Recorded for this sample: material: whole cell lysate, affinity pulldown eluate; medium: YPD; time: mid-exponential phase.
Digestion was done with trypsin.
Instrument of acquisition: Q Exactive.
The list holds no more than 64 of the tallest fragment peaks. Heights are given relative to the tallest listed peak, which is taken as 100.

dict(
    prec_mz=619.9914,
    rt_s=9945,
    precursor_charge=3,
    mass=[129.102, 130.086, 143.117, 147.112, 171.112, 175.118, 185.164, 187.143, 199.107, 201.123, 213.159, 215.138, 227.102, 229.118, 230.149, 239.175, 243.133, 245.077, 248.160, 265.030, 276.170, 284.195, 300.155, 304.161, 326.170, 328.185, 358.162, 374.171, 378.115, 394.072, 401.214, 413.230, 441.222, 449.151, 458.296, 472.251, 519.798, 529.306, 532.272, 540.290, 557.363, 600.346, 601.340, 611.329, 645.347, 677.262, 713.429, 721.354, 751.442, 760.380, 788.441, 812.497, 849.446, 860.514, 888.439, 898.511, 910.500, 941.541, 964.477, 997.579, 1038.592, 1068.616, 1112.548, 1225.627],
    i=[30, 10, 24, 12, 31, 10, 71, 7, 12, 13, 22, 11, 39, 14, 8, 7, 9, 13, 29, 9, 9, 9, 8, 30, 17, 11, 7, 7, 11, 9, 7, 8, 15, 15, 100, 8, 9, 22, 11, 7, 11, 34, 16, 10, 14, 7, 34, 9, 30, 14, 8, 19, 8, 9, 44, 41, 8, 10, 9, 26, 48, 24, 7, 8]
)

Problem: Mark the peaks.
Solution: 147.112 -> y1 | 248.160 -> y2 | 458.296 -> y4 | 557.363 -> y5 | 751.442 -> y7 | 898.511 -> y8 | 997.579 -> y9 | 1068.616 -> y10 | 171.112 -> b2 | 284.195 -> b3 | 677.262 -> b6 | 129.102 -> y1-H2O | 130.086 -> y1-NH3 | 230.149 -> y2-H2O | 143.117 -> a2 | 300.155 -> int. GLE | 358.162 -> int. LED | 378.115 -> int. DC(mmts)L | 394.072 -> int. EDC(mmts) | 441.222 -> int. VFGH | 449.151 -> int. DC(mmts)LA

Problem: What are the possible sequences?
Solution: LGLEDC(mmts)LAVFGHVPITK, 99%
Looks chimeric with: VLDLFKPFESFLPEVIAPERK (4+, m/z 619.35): 213.159 -> b2 | 328.185 -> b3 | 529.306 -> y4 | 600.346 -> y5 | 713.429 -> y6 | 812.497 -> y7 | 941.541 -> y8 | 1038.592 -> y9